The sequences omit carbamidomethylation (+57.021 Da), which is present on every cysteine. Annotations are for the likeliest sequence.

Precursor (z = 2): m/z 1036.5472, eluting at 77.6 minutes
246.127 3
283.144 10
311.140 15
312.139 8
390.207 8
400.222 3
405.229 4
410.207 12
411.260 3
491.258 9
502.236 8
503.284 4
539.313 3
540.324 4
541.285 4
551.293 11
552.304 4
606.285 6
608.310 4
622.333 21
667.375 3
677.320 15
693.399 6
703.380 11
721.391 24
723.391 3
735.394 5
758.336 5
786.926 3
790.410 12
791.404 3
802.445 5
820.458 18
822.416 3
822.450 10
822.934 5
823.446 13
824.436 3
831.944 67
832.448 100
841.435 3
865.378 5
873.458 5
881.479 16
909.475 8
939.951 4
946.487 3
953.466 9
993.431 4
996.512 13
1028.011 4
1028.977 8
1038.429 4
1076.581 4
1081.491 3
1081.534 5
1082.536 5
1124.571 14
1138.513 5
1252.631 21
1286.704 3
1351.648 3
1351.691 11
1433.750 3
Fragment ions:
551.293,y4
622.333,y5 +A
822.450,y7 +SI
909.475,y8 +S
996.512,y9 +S
1124.571,y10 +Q
1252.631,y11 +Q
1351.691,y12 +V
831.944,y15 2+ +PTI
881.479,y16 2+ +V
311.140,b2 +YF
410.207,b3 +V
608.310,b5 +PT
721.391,b6 +I
820.458,b7 +V
1076.581,b9 +QQ
822.934,y15-H2O 2+
823.446,y15-NH3 2+
946.487,y17-NH3 2+
703.380,b6-H2O
802.445,b7-H2O
1433.750,b13-NH3
283.144,a2
693.399,a6
411.260,internal VPTI
667.375,internal PTIVQQ
832.448,y15 2+ M+1
Interpretation: YFVPTIVQQSSSIAFQTR [99%]
Calculated monoisotopic mass: 2071.0738 Da | Share of listed intensity explained: 70% | Bonds covered: 11 of 17 | Measured neutral mass: 2071.080 Da | Stretches of unproven order: Y1-F2, P4-T5, S12-I13, F15-R18

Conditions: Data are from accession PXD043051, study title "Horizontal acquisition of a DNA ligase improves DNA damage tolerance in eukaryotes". Material from Adineta vaga was analysed. Conditions of this sample: material: whole animal soluble protein extract. Protease used: trypsin. The mass spectrometer was timsTOF Pro.